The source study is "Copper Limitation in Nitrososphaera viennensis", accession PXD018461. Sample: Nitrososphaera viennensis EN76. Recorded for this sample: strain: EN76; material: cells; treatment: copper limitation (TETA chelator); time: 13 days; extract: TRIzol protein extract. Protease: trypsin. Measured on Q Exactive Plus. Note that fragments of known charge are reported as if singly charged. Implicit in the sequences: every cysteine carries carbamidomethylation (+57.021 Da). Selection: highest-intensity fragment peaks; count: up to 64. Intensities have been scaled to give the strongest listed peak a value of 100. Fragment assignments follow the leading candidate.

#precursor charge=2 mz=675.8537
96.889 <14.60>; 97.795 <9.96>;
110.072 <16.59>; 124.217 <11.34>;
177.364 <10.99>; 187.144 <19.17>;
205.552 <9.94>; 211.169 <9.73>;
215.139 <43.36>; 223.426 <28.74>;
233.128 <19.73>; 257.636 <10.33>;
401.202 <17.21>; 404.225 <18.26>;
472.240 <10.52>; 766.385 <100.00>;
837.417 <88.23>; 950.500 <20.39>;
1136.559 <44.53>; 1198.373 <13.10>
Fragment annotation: 404.23 [y4+], 766.39 [y7+], 837.42 [y8+], 950.50 [y9+], 1136.56 [y11+], 215.14 [b2+], 401.20 [b4+], 187.14 [a2+]
Proposed peptide: ITGELAAQYASAR, 0.90
Mods: none; Molecular formula: C58H95N17O20; Monoisotopic mass: 1349.6939 Da; Backbone bonds with an ion: 5 of 12; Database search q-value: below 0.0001; Residues whose order the peaks leave open: I1-T2, G3-E4, A7-Y9, A10-R13